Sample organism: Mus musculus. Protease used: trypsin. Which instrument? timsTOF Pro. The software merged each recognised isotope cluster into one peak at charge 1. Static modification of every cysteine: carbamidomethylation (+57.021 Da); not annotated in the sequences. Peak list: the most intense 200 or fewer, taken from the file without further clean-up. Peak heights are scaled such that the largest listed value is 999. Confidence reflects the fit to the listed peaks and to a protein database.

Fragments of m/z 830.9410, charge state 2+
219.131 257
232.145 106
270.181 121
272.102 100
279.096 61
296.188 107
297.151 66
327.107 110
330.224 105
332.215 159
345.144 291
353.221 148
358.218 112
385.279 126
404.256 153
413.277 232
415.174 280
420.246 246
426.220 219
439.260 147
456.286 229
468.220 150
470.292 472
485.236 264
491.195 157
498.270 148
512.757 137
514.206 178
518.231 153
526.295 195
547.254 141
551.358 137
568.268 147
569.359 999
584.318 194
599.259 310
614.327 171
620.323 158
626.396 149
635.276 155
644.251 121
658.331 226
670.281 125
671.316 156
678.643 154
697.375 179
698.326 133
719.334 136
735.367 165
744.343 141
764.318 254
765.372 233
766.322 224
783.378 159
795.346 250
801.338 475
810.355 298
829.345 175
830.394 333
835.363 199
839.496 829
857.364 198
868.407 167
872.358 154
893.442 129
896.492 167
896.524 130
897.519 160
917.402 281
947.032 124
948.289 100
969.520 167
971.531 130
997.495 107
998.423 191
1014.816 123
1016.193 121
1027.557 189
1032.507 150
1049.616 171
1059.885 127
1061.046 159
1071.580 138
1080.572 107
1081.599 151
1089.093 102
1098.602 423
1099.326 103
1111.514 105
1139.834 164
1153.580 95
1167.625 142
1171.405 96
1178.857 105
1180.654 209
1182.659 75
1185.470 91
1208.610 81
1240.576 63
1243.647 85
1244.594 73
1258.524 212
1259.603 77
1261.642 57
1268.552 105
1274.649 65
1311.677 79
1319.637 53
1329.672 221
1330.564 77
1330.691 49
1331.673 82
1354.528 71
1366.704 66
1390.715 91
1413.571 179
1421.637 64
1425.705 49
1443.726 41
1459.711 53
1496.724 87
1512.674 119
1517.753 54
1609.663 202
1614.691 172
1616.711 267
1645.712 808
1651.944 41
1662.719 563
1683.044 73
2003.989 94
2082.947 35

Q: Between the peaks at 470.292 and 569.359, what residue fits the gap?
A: gap=99.067; residue=valine (V); residue mass=99.068

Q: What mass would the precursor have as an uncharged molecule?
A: 1659.867 Da, calculated as (m/z − 1.00728) × 2.

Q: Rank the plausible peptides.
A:
- ITVVGVGNVGMACAISI (0.99)

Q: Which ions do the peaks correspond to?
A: y2 219.13, y3 332.22, a4 385.28, b4 413.28, b5 470.29, b6-H2O 551.36, b6 569.36, b7 626.40, y7 765.37, b9 839.50, b10 896.52, b11 1027.56, b12-H2O 1080.57, b12 1098.60, b14-H2O 1311.68, b14 1329.67, b15-NH3 1425.71

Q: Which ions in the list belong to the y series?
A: y2, y3 and y7.

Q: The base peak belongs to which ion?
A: For m/z 569.359, the assignment is b6: the first 6 residues (ITVVGV), charge 1+.

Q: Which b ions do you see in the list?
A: b4, b5, b6, b7, b9, b10, b11, b12 and b14.